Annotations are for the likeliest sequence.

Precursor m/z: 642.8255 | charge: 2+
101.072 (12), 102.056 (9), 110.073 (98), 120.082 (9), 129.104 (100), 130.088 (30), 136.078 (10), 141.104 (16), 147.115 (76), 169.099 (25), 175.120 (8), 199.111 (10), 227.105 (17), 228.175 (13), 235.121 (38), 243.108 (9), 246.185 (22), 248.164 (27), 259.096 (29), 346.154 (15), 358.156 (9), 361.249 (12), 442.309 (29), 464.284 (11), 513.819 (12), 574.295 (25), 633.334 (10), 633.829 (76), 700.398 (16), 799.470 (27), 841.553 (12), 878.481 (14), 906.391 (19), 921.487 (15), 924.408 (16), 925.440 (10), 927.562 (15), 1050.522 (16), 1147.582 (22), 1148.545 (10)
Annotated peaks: 147.115 y1; 248.164 y2; 361.249 y3; 921.487 y8; 1050.522 y9; 1147.582 y10; 574.295 y10^2; 235.121 b2; 924.408 b8; 129.104 y1-H2O; 130.088 y1-NH3; 346.154 b3-H2O; 906.391 b8-H2O; 199.111 int. PE-CO; 227.105 int. PE; 102.056 immonium E; 110.073 immonium H
Proposed peptide: HPEMSNLDLTK, 0.99
Modifications: none; Precursor error: +14.4 ppm; Matched intensity: 57%; Bond coverage: 6 of 10; From protein: Nucleolar transcription factor 1 (UBTF, P17480); Position in protein: 134-144; Taxon: Homo sapiens; Specificity: one end was not made by the enzyme; Order not shown by the fragments: M4-D8

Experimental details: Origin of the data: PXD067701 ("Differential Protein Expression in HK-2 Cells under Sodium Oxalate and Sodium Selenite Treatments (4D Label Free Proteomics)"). The sample comes from Homo sapiens. Conditions of this sample: strain: HK-2; material: cells. The digestion used trypsin. Note that the data were acquired on Q Exactive with HCD fragmentation.